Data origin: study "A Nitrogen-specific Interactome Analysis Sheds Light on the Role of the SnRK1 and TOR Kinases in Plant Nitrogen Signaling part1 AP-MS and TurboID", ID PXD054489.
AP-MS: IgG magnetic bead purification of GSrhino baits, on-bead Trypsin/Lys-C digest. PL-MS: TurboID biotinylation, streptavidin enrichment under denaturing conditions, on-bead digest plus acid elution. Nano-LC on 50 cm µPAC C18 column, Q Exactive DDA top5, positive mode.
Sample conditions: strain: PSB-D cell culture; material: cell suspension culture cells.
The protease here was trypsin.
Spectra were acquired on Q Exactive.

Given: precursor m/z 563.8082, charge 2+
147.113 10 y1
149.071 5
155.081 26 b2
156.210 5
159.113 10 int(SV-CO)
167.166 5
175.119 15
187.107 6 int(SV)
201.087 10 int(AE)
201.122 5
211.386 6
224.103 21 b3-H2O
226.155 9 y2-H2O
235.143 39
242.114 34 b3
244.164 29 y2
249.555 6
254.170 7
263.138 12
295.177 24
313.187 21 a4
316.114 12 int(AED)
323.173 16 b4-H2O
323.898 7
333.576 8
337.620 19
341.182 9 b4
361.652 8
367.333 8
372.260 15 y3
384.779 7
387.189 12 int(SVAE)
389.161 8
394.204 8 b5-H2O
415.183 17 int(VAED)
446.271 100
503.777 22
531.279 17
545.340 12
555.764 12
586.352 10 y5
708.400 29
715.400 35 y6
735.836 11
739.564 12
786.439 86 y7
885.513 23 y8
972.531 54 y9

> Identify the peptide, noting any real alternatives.
1. GPSVAEDVKPK - confident